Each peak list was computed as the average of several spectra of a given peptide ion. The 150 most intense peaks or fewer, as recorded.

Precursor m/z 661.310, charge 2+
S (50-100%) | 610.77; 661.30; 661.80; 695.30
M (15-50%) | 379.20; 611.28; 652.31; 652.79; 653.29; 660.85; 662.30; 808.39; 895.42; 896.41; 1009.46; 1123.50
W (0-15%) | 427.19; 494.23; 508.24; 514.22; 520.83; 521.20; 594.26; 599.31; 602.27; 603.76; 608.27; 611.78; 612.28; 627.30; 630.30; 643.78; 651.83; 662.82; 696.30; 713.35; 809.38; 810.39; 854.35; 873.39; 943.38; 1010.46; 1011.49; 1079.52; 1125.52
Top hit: TPNNSLSNDGFR, 99%
PTMs: none
Monoisotopic mass: 1320.6058 Da
Stretches of unproven order: G10-R12
Annotation:
y3	379.20
b4	427.19
y4	494.23
b5	514.22
a6	599.31
y11-NH3++	602.27
y5	608.27
y11++	610.77
y11++ isotope	611.28
y11++ 2nd isotope	611.78
y11++ 3rd isotope	612.28
b6	627.30
p-NH3++	652.79
p-NH3++ isotope	653.29
p++	661.30
p++ isotope	661.80
p++ 2nd isotope	662.30
y6	695.30
y6 isotope	696.30
y7	808.39
y7 isotope	809.38
y7 2nd isotope	810.39
y8	895.42
y8 isotope	896.41
y9	1009.46
y9 isotope	1010.46
y10	1123.50

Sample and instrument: Biological source: Zea mays. Fragmentation was carried out by CID.